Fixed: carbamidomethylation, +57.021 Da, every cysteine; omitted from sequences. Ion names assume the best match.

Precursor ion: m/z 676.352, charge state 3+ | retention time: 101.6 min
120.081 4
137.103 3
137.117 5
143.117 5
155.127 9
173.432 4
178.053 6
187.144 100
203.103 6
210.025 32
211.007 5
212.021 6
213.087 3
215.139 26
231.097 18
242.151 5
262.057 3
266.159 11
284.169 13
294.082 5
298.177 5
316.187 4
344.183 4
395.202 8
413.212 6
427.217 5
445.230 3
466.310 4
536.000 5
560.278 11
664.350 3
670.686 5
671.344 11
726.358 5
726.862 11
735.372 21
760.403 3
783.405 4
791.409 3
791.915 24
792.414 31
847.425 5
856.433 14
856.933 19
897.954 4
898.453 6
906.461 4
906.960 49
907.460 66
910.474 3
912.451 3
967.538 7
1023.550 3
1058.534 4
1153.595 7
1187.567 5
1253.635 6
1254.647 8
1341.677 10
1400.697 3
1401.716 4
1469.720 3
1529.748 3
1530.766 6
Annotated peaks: 155.13 -> y1, 284.17 -> y2, 413.21 -> y3, 560.28 -> y4, 967.54 -> y7, 1153.60 -> y9, 1254.65 -> y10, 1341.68 -> y11, 671.34 -> y11(2+), 1469.72 -> y12, 735.37 -> y12(2+), 791.92 -> y13(2+), 856.43 -> y14(2+), 906.96 -> y15(2+), 215.14 -> b2, 316.19 -> b3, 445.23 -> b4, 137.12 -> y1-H2O, 266.16 -> y2-H2O, 395.20 -> y3-H2O, 783.41 -> y6-H2O, 726.36 -> y12-H2O(2+), 726.86 -> y12-NH3(2+), 847.43 -> y14-H2O(2+), 897.95 -> y15-H2O(2+), 898.45 -> y15-NH3(2+), 298.18 -> b3-H2O, 427.22 -> b4-H2O, 187.14 -> a2, 203.10 -> internal TE-CO, 213.09 -> internal TE-H2O, 231.10 -> internal TE, 242.15 -> internal IQ, 344.18 -> internal LTE, 120.08 -> imm F, 792.41 -> y13(2+) M+1, 856.93 -> y14(2+) M+1, 907.46 -> y15(2+) M+1
Possible peptides:
  TLTEIQSTADR[Label:13C(6)15N(4)]QIFEEK[Label:13C(6)15N(2)] | confident, 99%
Formula: C74[13C]12H141N17[15N]6O32; Calculated monoisotopic mass: 2026.0338 Da; Intensity explained: 80%; Cleavages seen: 12 of 16; Measured neutral mass: 2026.034 Da

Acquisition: Protein digestion was performed with trypsin. The spectra come from Orbitrap Fusion, and fragmentation was by HCD.